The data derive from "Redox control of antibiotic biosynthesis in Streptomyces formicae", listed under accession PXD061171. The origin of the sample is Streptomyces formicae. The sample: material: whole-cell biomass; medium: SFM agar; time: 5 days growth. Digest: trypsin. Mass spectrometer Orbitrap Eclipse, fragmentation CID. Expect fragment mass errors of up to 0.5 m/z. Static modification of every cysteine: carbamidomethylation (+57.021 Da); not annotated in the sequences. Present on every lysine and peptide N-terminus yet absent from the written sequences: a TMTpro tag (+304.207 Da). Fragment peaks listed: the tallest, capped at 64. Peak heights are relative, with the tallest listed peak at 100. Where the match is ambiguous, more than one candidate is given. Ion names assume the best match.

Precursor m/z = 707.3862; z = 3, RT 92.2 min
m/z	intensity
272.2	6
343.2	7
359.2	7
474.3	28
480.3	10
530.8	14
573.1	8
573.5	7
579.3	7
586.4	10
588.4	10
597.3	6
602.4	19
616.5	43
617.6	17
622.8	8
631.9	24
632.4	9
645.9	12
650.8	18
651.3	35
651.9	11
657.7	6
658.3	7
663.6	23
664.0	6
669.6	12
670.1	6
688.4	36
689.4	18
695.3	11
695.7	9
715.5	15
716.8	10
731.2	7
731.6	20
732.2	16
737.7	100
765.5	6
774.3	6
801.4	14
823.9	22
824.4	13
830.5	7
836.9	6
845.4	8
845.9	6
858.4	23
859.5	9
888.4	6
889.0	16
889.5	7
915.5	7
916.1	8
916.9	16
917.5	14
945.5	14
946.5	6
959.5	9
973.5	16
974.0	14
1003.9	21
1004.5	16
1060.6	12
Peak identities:
- y3, 359.2
- y4, 474.3
- y6, 688.4
- y7, 801.4
- y8, 858.4
- y9, 945.5
- y12++, 645.9
- b3, 602.4
- b4, 715.5
- b5, 830.5
- b6, 959.5
- b8++, 588.4
- b9++, 631.9
- b11++, 716.8
- b12++, 774.3
- b13++, 823.9
- b15++, 916.9
- b16++, 973.5
- b8-H2O++, 579.3
- b10-H2O++, 651.3
- b12-H2O++, 765.5
- y10++ or b7++, 530.8
- y10 or b7, 1060.6
- y6 13C, 689.4
- y8 13C, 859.5
- y9 13C, 946.5
Proposed sequence: IAILDETDSGLDVDALR
Confidence in the match: 99%
Mods: only the fixed ones | Elemental formula: C85[13C]7H155N21[15N]2O33 | Calculated mass: 2119.1333 Da | Backbone bonds with an ion: 13 of 16 | Observed mass: 2119.137 Da